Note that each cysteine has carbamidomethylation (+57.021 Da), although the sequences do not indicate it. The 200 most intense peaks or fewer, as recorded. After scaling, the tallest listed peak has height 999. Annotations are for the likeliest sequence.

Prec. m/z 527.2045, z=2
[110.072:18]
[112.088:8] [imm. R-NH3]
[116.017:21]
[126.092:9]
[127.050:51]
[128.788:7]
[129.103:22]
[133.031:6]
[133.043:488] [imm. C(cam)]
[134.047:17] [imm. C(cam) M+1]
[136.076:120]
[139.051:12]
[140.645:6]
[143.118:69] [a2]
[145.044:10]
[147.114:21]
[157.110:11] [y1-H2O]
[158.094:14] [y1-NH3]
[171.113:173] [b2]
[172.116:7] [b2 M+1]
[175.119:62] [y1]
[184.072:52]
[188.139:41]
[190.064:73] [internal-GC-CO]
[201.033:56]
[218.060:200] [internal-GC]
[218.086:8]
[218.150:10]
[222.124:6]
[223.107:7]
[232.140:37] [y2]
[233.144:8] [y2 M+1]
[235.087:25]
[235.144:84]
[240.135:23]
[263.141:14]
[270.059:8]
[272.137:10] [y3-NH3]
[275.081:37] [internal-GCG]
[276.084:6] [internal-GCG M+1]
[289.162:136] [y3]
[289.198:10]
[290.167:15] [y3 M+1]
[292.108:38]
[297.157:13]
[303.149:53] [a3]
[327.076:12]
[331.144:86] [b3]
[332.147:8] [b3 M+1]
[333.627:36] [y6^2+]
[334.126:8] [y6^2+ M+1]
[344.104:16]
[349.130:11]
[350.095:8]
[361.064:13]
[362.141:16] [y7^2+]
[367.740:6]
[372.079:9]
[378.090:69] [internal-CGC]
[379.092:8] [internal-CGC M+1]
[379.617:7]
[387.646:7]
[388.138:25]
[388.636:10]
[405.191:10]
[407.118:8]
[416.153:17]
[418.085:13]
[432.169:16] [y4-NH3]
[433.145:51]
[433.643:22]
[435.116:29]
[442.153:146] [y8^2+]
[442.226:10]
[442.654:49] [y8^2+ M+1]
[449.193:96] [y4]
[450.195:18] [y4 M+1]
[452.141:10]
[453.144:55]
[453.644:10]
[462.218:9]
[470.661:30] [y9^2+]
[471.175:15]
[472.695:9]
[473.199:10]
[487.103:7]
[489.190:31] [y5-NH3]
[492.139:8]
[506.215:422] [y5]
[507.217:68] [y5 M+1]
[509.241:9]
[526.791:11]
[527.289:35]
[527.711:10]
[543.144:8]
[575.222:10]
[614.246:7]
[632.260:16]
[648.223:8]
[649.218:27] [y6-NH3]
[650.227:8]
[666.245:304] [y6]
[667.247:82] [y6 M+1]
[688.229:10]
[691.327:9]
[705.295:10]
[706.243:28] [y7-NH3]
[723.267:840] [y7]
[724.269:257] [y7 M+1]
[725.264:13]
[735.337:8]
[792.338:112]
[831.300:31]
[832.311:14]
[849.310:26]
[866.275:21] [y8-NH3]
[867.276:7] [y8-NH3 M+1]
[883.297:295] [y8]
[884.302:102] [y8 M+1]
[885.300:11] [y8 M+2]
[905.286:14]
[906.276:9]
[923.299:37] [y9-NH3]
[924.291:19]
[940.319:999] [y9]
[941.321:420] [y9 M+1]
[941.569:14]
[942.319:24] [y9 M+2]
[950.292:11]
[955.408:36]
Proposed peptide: IGCGCGCGGR
Confidence in the match: almost certain, 99%
Modifications: only the fixed ones; Formula: C37H64N16O14S3; Monoisotopic mass: 1052.3950 Da; Matched intensity: 79%; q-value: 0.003; Cleavage: one end was not made by the enzyme

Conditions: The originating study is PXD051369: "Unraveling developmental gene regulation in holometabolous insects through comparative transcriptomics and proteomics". Organism: Bombyx mori. Experimental condition: material: whole animal; time: egg, freshly laid (white); stage: egg. Proteolysis was carried out with trypsin. Peptides were fragmented with HCD and the spectra were recorded on Orbitrap Exploris 480.